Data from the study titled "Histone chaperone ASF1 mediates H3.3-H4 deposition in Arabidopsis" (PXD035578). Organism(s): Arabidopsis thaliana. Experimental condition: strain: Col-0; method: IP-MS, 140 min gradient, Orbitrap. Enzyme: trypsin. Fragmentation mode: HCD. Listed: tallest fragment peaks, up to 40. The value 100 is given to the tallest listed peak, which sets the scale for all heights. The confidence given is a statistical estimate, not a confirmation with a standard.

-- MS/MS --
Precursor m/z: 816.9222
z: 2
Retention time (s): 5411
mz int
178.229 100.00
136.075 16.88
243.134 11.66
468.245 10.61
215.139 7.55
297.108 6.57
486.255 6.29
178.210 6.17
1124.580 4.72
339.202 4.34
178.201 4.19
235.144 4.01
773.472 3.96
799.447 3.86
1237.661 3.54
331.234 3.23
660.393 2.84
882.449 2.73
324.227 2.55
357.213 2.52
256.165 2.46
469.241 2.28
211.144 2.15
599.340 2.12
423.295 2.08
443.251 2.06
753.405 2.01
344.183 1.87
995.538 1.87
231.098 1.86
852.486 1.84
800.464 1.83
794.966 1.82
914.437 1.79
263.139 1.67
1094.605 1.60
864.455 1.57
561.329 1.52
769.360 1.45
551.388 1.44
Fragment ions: y2 +YD at 297.108, b2 +LE at 243.134, b8 at 914.437, b10 +PI at 1124.580, b11 +I at 1237.661, a2 at 215.139, PII internal at 324.227, PIIV internal at 423.295, imm. Y at 136.075
Top hit: LELEGEDKPIIVYD, probability 70%; other, probability 30%